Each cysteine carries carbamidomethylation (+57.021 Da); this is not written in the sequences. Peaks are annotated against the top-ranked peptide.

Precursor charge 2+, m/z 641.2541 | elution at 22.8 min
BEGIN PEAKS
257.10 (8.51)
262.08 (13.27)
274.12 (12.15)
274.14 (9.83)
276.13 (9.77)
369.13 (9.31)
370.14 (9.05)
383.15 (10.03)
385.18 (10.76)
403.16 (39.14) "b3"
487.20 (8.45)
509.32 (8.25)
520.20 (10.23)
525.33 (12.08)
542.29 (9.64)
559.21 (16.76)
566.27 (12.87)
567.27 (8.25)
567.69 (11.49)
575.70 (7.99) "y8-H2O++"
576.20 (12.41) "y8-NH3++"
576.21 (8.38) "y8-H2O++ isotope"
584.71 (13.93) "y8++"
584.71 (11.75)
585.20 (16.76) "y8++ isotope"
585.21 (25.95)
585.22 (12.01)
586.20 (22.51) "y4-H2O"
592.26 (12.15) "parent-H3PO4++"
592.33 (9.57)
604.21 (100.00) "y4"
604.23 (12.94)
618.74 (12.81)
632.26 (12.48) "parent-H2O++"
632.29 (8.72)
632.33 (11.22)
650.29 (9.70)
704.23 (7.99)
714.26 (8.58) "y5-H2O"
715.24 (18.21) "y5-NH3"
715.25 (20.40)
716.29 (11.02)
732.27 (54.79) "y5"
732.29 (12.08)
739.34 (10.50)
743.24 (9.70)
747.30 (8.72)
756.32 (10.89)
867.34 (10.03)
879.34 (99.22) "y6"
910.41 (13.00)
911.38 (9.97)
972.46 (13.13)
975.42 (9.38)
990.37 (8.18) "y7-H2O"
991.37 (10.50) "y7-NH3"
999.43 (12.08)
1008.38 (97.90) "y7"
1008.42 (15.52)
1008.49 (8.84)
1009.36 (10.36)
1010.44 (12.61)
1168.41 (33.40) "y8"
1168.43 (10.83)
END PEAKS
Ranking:
- LCEFQEY[+79.9663]GR, 99%
Mods: phosphorylation on Y7
Formula: C52H77N14O20PS
Theoretical neutral mass: 1280.4897 Da
Precursor mass error: +3.1 ppm
Explained intensity: 52%
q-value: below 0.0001
Observed mass: 1280.494 Da
Residues the ladder does not order: E6-R9

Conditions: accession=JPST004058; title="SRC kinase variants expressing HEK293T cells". The material is from Homo sapiens. Sample details: strain: HEK293T; material: cell lysate; extract: TiO2 phosphopeptide enrichment. Cleaved with trypsin.